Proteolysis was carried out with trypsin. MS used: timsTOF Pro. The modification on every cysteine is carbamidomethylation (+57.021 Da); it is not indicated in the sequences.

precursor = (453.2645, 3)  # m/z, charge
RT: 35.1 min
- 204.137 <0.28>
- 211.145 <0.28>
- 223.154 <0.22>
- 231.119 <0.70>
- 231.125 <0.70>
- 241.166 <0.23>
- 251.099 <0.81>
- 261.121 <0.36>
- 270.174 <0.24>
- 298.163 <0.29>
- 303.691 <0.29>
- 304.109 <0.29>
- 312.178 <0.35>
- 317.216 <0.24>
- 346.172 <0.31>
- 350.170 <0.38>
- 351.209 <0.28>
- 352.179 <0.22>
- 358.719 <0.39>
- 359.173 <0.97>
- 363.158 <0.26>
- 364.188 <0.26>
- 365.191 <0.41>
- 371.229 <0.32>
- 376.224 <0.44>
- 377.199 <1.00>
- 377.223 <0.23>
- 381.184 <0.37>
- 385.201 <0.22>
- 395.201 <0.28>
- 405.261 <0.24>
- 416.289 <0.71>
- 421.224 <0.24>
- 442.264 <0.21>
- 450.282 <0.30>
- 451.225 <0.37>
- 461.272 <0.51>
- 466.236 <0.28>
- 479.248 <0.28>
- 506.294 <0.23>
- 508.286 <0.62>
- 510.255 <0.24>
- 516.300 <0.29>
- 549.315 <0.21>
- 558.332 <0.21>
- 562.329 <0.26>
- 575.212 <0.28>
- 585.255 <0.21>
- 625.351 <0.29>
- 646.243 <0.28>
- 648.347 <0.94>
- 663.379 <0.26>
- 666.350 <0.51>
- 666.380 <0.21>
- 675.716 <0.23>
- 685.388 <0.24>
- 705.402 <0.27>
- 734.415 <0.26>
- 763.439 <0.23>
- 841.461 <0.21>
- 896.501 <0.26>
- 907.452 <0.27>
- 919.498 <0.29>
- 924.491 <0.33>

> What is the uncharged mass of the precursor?
Result 1356.772 Da; calc: (m/z − 1.00728) × 3.

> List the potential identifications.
{"EKHIALSYVIGK": "very strong, 98%"}

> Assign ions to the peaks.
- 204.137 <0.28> [y2]
- 211.145 <0.28> [none]
- 223.154 <0.22> [none]
- 231.119 <0.70> [none]
- 231.125 <0.70> [none]
- 241.166 <0.23> [none]
- 251.099 <0.81> [none]
- 261.121 <0.36> [none]
- 270.174 <0.24> [none]
- 298.163 <0.29> [none]
- 303.691 <0.29> [none]
- 304.109 <0.29> [none]
- 312.178 <0.35> [none]
- 317.216 <0.24> [y3]
- 346.172 <0.31> [none]
- 350.170 <0.38> [none]
- 351.209 <0.28> [none]
- 352.179 <0.22> [none]
- 358.719 <0.39> [none]
- 359.173 <0.97> [none]
- 363.158 <0.26> [none]
- 364.188 <0.26> [none]
- 365.191 <0.41> [none]
- 371.229 <0.32> [none]
- 376.224 <0.44> [none]
- 377.199 <1.00> [none]
- 377.223 <0.23> [none]
- 381.184 <0.37> [none]
- 385.201 <0.22> [none]
- 395.201 <0.28> [b3]
- 405.261 <0.24> [none]
- 416.289 <0.71> [y4]
- 421.224 <0.24> [none]
- 442.264 <0.21> [none]
- 450.282 <0.30> [none]
- 451.225 <0.37> [none]
- 461.272 <0.51> [none]
- 466.236 <0.28> [none]
- 479.248 <0.28> [none]
- 506.294 <0.23> [none]
- 508.286 <0.62> [b4]
- 510.255 <0.24> [none]
- 516.300 <0.29> [none]
- 549.315 <0.21> [none]
- 558.332 <0.21> [none]
- 562.329 <0.26> [y5-17]
- 575.212 <0.28> [none]
- 585.255 <0.21> [none]
- 625.351 <0.29> [none]
- 646.243 <0.28> [none]
- 648.347 <0.94> [none]
- 663.379 <0.26> [none]
- 666.350 <0.51> [none]
- 666.380 <0.21> [y6]
- 675.716 <0.23> [none]
- 685.388 <0.24> [none]
- 705.402 <0.27> [none]
- 734.415 <0.26> [none]
- 763.439 <0.23> [none]
- 841.461 <0.21> [none]
- 896.501 <0.26> [none]
- 907.452 <0.27> [none]
- 919.498 <0.29> [none]
- 924.491 <0.33> [b8-18]

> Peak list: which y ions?
y2, y3, y4 and y6.